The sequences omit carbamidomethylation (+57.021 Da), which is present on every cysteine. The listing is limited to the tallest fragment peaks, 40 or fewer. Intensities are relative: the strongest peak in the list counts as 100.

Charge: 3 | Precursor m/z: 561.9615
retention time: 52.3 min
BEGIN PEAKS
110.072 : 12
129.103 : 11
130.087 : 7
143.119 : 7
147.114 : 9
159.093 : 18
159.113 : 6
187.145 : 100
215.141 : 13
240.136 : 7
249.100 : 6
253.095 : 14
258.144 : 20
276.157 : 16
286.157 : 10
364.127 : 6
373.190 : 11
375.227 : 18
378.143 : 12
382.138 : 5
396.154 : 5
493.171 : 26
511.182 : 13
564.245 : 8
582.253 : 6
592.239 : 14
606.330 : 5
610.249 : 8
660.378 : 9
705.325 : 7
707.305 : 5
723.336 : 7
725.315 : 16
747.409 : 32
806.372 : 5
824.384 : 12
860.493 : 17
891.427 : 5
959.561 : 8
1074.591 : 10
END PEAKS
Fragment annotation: [(147.114, "y1 +K"), (276.157, "y2 +E"), (375.227, "y3 +V"), (660.378, "y5 +VW"), (747.409, "y6 +S"), (860.493, "y7 +L"), (959.561, "y8 +V"), (1074.591, "y9 +D"), (606.330, "y10^2 +H"), (215.141, "b2 +TL"), (725.315, "b6"), (824.384, "b7 +V"), (129.103, "y1-H2O"), (130.087, "y1-NH3"), (258.144, "y2-H2O"), (707.305, "b6-H2O"), (806.372, "b7-H2O"), (187.145, "a2"), (253.095, "HD internal"), (286.157, "VW internal"), (364.127, "EHD-H2O internal"), (373.190, "SVW internal"), (378.143, "EEH-H2O internal"), (382.138, "EHD internal"), (396.154, "EEH internal"), (511.182, "EEHD internal"), (110.072, "Imm-H"), (159.093, "Imm-W")]
Potential peptides:
#1 TLEEHDVLSVWVEK [almost certain]
Mods: none | Monoisotopic mass: 1682.8516 Da | Precursor mass error: +6.6 ppm | Share of listed intensity explained: 80% | Backbone bonds with an ion: 10 of 13 | Protein match: Acetyl-coenzyme A thioesterase (ACOT12, Q8WYK0) | Protein positions: 381-394 | Organism: Homo sapiens | Observed mass: 1682.863 Da | Order not fixed by the main ion series: T1-L2, V10-W11

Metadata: The origin of the sample is Homo sapiens. Which fragmentation method? HCD.